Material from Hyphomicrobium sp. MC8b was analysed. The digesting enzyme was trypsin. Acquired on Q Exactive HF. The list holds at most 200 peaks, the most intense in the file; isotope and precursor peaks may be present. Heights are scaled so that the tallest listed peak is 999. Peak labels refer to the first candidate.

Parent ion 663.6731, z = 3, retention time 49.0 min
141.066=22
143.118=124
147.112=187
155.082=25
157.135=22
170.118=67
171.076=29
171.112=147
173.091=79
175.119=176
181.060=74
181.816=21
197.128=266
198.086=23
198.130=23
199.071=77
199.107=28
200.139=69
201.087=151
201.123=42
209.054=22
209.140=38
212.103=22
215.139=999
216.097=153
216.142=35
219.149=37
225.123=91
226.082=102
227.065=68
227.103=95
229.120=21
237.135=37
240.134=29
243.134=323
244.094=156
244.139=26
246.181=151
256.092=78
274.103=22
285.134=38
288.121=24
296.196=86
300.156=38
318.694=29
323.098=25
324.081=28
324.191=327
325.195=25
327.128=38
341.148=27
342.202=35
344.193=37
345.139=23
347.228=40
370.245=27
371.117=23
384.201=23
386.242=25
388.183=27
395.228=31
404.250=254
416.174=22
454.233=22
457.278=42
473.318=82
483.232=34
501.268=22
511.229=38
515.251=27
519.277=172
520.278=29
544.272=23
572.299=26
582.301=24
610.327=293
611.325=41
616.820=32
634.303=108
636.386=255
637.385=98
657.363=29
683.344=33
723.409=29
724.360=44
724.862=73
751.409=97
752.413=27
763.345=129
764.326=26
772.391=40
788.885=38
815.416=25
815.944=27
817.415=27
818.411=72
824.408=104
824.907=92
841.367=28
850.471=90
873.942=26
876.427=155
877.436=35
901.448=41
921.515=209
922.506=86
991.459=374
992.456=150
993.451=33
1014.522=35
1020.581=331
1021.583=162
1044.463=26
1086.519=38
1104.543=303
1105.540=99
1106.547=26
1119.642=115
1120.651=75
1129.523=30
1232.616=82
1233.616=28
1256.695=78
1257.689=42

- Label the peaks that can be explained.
  143.12 int(VA-CO), 147.11 y1+, 171.11 int(VA), 173.09 int(AE-CO), 198.09 int(SGA-H2O), 200.14 int(AK), 201.09 int(AE), 201.12 int(TV), 215.14 a2+, 216.10 int(SGA), 216.14 a2+ M+1, 225.12 b2-H2O+, 229.12 int(ID), 243.13 b2+, 244.14 b2+ M+1, 246.18 y2+, 256.09 int(ESG-H2O), 274.10 int(ESG), 288.12 int(AES), 300.16 int(VAE), 324.19 b3-H2O+, 325.20 b3-H2O+ M+1, 342.20 b3+, 344.19 int(SGAK), 345.14 int(AESG), 347.23 y3+, 370.25 int(GAKI), 386.24 y4-H2O+, 395.23 b4-H2O+, 404.25 y4+, 501.27 y5-H2O+, 519.28 y5+, 520.28 y5+ M+1, 616.82 y11++, 634.30 y6+, 724.36 y14++, 724.86 y14++ M+1, 763.35 y7+, 788.89 y15++, 824.41 y16++, 824.91 y16++ M+1, 873.94 y17++, 876.43 y8+, 877.44 y8+ M+1, 991.46 y9+, 992.46 y9+ M+1, 993.45 y9+ M+2, 1086.52 y10-H2O+, 1104.54 y10+, 1105.54 y10+ M+1, 1106.55 y10+ M+2

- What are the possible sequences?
  EIVAESGAKIDIEDDGTVK (0.99)

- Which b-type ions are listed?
  b2 and b3.

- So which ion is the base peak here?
  m/z 215.139, ion a2+, the first 2 residues (EI), charge 1+, minus CO.

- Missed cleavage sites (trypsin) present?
  Cleavage was missed after K9, for a total of 1.

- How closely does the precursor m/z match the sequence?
  Error +1.3 ppm vs. calculated m/z 663.6723.